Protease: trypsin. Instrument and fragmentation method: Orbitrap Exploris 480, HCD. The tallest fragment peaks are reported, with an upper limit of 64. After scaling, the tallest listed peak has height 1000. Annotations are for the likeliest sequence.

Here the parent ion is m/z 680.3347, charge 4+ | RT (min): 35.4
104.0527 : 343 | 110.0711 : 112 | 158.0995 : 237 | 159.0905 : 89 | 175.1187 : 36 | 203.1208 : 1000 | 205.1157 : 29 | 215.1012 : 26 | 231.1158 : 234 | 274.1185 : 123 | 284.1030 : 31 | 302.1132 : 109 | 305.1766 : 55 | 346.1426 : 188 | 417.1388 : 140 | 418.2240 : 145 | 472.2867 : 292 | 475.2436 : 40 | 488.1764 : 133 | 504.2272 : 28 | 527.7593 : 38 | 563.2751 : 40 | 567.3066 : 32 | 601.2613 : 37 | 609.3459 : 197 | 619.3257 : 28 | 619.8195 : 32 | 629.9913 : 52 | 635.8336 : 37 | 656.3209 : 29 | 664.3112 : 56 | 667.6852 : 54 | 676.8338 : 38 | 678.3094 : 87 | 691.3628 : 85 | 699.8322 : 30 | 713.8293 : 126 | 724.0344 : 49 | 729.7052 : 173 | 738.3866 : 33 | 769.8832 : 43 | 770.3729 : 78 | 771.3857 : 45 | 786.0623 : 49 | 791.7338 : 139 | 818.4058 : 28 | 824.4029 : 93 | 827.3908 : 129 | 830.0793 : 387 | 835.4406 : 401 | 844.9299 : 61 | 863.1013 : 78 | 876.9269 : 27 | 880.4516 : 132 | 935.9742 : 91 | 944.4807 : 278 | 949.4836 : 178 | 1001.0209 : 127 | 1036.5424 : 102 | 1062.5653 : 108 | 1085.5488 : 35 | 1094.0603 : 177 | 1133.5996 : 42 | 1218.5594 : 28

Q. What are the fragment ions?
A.
- 104.05: imm M
- 110.07: imm H
- 159.09: imm W
- 175.12: y1
- 203.12: a2
- 215.10: int. VD
- 231.12: b2
- 274.12: int. DW-CO
- 302.11: int. DW
- 305.18: y5++
- 346.14: b3
- 417.14: int. DWD
- 418.22: y7++
- 472.29: y4
- 475.24: y8++
- 488.18: int. DWDA
- 567.31: y10++
- 609.35: y5
- 629.99: y16+++
- 635.83: y11++
- 667.69: y17+++
- 691.36: y18+++
- 729.71: y19+++
- 738.39: y6
- 791.73: y20+++
- 830.08: y21+++
- 835.44: y7
- 844.93: y14++
- 863.10: y22+++
- 880.45: y15++
- 935.97: y16-NH3++
- 944.48: y16++
- 949.48: y8
- 1001.02: y17++
- 1036.54: y18++
- 1062.57: y9
- 1085.55: y19-NH3++
- 1094.06: y19++
- 1133.60: y10

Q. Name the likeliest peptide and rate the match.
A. MVDWDAIQAFRDHALNPEHPVTR - 0.99

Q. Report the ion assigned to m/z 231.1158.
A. m/z 231.1158 represents b2, namely the first 2 residues (MV), charge 1+.

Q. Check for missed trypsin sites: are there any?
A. 1, after R11.

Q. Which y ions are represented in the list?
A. y1, y4, y5, y6, y7, y8, y9, y10, y11, y14, y15, y16, y17, y18, y19, y20, y21 and y22.

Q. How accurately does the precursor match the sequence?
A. By calculation the m/z is 680.3356, which means an error of -1.3 ppm.